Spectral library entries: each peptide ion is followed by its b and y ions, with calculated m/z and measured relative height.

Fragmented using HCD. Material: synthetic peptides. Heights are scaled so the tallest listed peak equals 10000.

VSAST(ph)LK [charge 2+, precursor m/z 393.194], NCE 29
147.113|1400 y1;187.108|2600 b2;260.197|2200 y2
441.211|100 y3;528.243|900 y4;599.280|3799 y5
686.312|10000 y6

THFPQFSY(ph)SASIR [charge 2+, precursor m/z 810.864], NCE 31
175.119|600 y1;239.114|7598 b2;288.203|200 y2
375.235|200 y3;386.182|7500 b3;446.272|200 y4
533.304|200 y5;618.276|1500 y10(2+);691.811|1700 y11(2+)
760.340|400 y12(2+);776.334|200 y6;863.366|800 y7
1010.434|1300 y8;1138.493|300 y9;1235.546|10000 y10
1382.614|2200 y11

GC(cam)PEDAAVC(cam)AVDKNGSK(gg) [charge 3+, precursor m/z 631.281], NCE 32
131.081|600 y1(2+);218.059|9902 b2;261.156|9600 y1
348.188|2400 y2;405.209|2600 y3;519.252|2400 y4
631.812|3101 y11(2+);647.347|3401 y5;762.374|8599 y6
837.891|10000 y15(2+);861.442|5601 y7;932.480|4700 y8
1092.510|9302 y9;1191.579|3999 y10;1262.616|2300 y11
1448.680|1500 y13

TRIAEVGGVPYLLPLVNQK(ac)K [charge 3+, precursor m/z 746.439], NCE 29
147.113|400 y1;286.164|300 b5(2+);317.218|100 y2
434.766|3101 y7(2+);442.253|400 b9(2+);445.277|200 y3
490.780|800 b10(2+);491.308|400 y8(2+);559.320|1000 y4
572.311|500 b11(2+);628.854|300 b12(2+);658.388|1100 y5
670.388|200 b6;677.908|600 y11(2+);771.472|600 y6
784.431|1700 b8;868.525|10000 y7;883.500|5498 b9
981.609|1400 y8;1094.693|300 y9;1143.616|1801 b11
1256.700|1500 b12;1354.809|500 y11;1369.784|1200 b13

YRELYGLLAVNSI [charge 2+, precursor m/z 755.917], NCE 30
132.102|800 y1;219.134|3101 y2;320.172|300 b2
333.177|2300 y3;432.245|500 y4;448.237|1100 b7(2+)
503.282|200 y5;504.779|2600 b8(2+);540.298|2000 b9(2+)
562.298|700 b4;589.832|300 b10(2+);690.370|1400 b12(2+)
725.362|1200 b5;782.383|1000 b6;895.467|5098 b7
1008.551|5801 b8;1079.588|10000 b9;1178.657|5898 b10
1292.700|1700 b11

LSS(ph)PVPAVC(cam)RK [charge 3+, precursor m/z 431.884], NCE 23
147.113|900 y1;201.123|3301 b2;281.660|400 y4(2+)
303.214|300 y2;365.705|8901 y6(2+);368.122|1899 b3
415.239|1500 y7(2+);463.245|2100 y3;463.766|10000 y8(2+)
547.265|6001 y9(2+);562.313|1300 y4;564.243|1300 b5
590.781|9702 y10(2+);633.350|900 y5;730.403|7900 y6
732.333|500 b7

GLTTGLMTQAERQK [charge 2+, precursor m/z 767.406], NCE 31
147.113|600 y1;171.113|2000 b2;272.160|2400 b3
275.171|200 y2;373.208|800 b4;430.230|900 b5
431.272|2400 y3;496.253|800 y8(2+);552.795|1100 y9(2+)
560.315|1700 y4;581.306|2900 y10(2+);631.352|2900 y5
631.830|5298 y11(2+);674.354|200 b7;682.354|6899 y12(2+)
738.896|500 y13(2+);759.411|3201 y6;860.458|7998 y7
991.499|10000 y8;1104.583|2600 y9;1161.604|6401 y10
1259.641|500 b12;1262.652|3201 y11;1363.700|1200 y12

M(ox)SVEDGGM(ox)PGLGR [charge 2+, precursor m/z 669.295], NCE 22
175.119|400 y1;232.140|2600 y2;235.075|3301 b2
334.143|4399 b3;345.224|400 y3;402.246|100 y4
463.186|2200 b4;499.299|10000 y5;502.727|300 y10(2+)
552.261|700 y11(2+);578.213|2000 b5;595.777|100 y12(2+)
635.234|300 b6;646.334|700 y6;692.256|300 b7
703.356|1000 y7;760.377|3401 y8;839.291|4399 b8
875.404|4600 y9;993.365|200 b10;1004.447|7598 y10
1103.515|2400 y11;1106.449|1700 b11;1163.471|200 b12
1190.547|600 y12

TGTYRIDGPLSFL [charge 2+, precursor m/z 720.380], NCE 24
132.102|612 y1;159.076|306 b2;260.124|408 b3
279.170|10000 y2;366.202|3367 y3;481.241|919 b9(2+)
537.783|2142 b10(2+);576.339|1224 y5;579.289|816 b5
581.299|6021 b11(2+);633.361|1531 y6;641.346|919 y11(2+)
654.833|2754 b12(2+);692.373|1531 b6;748.388|510 y7
807.400|2449 b7;861.472|204 y8;864.421|1327 b8
961.474|102 b9;1017.573|306 y9;1074.558|5918 b10
1161.590|6021 b11;1180.636|408 y10;1281.684|204 y11
1308.658|714 b12

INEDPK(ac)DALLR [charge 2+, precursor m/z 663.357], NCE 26
175.119|900 y1;228.134|4800 b2;288.203|800 y2
357.177|1899 b3;401.287|700 y3;427.758|5298 y7(2+)
472.204|2700 b4;472.324|1100 y4;485.272|800 y8(2+)
549.793|700 y9(2+);587.351|1200 y5;606.815|1899 y10(2+)
739.362|200 b6;757.457|500 y6;854.509|10000 y7
925.426|200 b8;969.536|3999 y8;1038.510|200 b9
1098.579|3899 y9;1151.594|200 b10;1212.622|900 y10

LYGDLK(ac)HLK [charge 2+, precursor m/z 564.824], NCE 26
147.113|500 y1;260.197|400 y2;277.155|1899 b2
334.176|300 b3;397.256|700 y3;426.751|1700 y7(2+)
449.203|300 b4;508.282|4399 y8(2+);567.361|700 y4
680.445|1100 y5;795.472|600 y6;852.494|10000 y7
869.452|600 b7;982.536|400 b8;1015.557|2300 y8

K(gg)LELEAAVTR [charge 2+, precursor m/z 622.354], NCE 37
175.119|1700 y1;276.167|900 y2;356.229|1000 b2
375.235|400 y3;446.272|900 y4;485.272|1100 b3
517.309|2700 y5;646.352|2400 y6;759.436|4800 y7
888.479|10000 y8;1001.563|4299 y9

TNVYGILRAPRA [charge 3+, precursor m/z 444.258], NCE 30
216.098|3401 b2;315.166|300 b3;342.219|200 y6(2+)
343.209|200 y3;398.761|300 y7(2+);414.246|400 y4
427.272|7598 y8(2+);508.804|10000 y9(2+);558.338|9102 y10(2+)
615.359|3301 y11(2+)

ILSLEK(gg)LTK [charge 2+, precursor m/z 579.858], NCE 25
147.113|500 y1;227.175|4299 b2;248.160|600 y2
314.207|900 b3;361.245|300 y3;427.292|100 b4
466.774|1801 y7(2+);523.316|1700 y8(2+);556.334|200 b5
603.382|700 y4;732.425|1300 y5;798.472|200 b6
845.509|1000 y6;911.556|400 b7;932.541|10000 y7
1012.604|400 b8;1045.625|1000 y8